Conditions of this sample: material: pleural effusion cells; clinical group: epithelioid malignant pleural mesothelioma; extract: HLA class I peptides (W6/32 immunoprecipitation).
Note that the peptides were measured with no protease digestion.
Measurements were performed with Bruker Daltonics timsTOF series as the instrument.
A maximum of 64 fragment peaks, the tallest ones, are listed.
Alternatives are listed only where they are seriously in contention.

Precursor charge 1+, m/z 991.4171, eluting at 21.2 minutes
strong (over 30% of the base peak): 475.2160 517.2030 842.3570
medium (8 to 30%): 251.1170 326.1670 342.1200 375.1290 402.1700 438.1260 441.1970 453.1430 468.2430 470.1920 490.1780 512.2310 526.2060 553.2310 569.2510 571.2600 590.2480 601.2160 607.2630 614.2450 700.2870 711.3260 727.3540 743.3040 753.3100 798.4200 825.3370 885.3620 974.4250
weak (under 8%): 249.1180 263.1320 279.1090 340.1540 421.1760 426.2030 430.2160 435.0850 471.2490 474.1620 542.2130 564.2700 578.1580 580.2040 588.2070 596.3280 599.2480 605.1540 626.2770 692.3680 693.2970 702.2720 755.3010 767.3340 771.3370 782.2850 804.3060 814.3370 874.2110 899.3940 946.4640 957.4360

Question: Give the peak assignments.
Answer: 249.1180: y2 | 326.1670: PEV internal | 342.1200: DPE internal | 375.1290: MQD internal | 402.1700: b4 | 441.1970: DPEV internal | 475.2160: y4 | 517.2030: b5 | 590.2480: y5 | 614.2450: b6 | 700.2870: y6-H2O | 743.3040: b7 | 825.3370: b8-NH3 | 842.3570: b8 | 974.4250: precursor-NH3

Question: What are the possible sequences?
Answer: {"AAMQDPEVM": "99%"}

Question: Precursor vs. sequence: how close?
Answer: The calculated m/z is 991.4223, so the error is -5.3 ppm.